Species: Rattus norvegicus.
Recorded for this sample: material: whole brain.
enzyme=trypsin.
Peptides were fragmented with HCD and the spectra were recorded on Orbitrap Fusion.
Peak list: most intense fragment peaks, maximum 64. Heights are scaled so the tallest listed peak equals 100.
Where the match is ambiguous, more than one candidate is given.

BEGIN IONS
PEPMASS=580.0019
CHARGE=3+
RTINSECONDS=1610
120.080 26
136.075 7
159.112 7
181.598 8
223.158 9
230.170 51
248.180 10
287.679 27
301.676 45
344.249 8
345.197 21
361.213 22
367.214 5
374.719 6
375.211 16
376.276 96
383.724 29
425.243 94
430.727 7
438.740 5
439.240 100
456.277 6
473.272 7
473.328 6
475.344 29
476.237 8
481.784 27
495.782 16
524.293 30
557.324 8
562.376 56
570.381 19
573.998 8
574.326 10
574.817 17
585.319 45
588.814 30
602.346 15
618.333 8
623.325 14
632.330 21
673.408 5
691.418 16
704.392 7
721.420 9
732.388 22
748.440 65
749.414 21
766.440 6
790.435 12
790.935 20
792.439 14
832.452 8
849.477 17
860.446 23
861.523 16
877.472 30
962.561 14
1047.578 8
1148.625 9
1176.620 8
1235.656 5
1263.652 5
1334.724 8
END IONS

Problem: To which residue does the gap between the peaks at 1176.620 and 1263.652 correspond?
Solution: The distance between the peaks is 87.032, which fits the residue mass of serine (S), 87.032.

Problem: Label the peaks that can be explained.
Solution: imm F 120.080, cleaved tag 230.170, b3^2+ 301.676, b4^2+ 375.211, y1 376.276, b5-NH3^2+ 430.727, b5^2+ 439.240, b2-NH3 456.277, y2 475.344, b6^2+ 495.782, b7^2+ 524.293, y3 562.376, precursor-H2O^3+ 573.998, precursor-NH3^3+ 574.326, b3-NH3 585.319, b8^2+ 588.814, b3 602.346, b9-H2O^2+ 623.325, b9^2+ 632.330, y4-H2O 673.408, y4 691.418, a4 721.420, b4-NH3 732.388, y5 748.440, b4 749.414, a5 849.477, b5-NH3 860.446, y6 861.523, b5 877.472, b7 1047.578, a8 1148.625, b8 1176.620, a9 1235.656, b9 1263.652, y10-H2O 1334.724

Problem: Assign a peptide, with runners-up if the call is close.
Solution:
* [TMT6plex]-RSEFQLGESVK[TMT6plex]	99%

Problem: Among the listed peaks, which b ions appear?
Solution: b3, b4, b5, b6, b7, b8 and b9.

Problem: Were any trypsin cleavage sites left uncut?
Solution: Missed cleavages: 1; C-terminal to R1.

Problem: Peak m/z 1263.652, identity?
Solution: m/z 1263.652 is b9: the first 9 residues (RSEFQLGES), charge 1+.

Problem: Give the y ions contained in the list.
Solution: y1, y2, y3, y4, y5 and y6.